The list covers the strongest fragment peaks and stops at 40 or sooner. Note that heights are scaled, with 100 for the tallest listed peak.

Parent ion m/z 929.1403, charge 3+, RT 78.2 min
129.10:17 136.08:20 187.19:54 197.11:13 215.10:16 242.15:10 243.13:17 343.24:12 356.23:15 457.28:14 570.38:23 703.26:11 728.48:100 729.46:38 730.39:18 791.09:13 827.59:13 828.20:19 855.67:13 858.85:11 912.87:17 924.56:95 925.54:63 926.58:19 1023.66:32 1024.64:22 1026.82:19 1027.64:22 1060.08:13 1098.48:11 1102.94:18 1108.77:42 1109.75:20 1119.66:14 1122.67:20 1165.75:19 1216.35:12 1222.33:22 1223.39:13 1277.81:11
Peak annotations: y1-18 (129.10); Imm-Y (136.08); a2 (187.19); b2-18 (197.11); b2 (215.10); b3 (343.24); b4 (457.28); b5 (570.38); y6 (728.48); y6 M+1 (729.46); y14(2+) (791.09); y7 (827.59); y15(2+) (855.67); y16(2+) (912.87); y8 (924.56); y8 M+1 (925.54); y9 (1023.66); y9 M+1 (1024.64); y19(2+) (1108.77); y10 (1122.67); y21(2+) (1222.33)
Plausible peptides:
1. TIQNLYDLDEDDDIVVPVPPKQMK | 99%
PTMs: none; Molecular formula: C123H197N29O42S; Explained intensity: 69%; Bond coverage: 12 of 23; Protein match: Polymerase delta-interacting protein 3 (Poldip3, Q3UDD3); Protein's organism: Mus musculus; Observed mass: 2784.399 Da; Residues the ladder does not order: T1-I2, Y6-L8, D11-I14, P19-K24

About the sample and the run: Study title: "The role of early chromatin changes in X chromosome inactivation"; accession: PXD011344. Taxonomy: Mus musculus. Protease for the digest: trypsin. The instrument was Orbitrap Fusion, and the fragmentation method was HCD. Fragment tolerance: 0.5 m/z.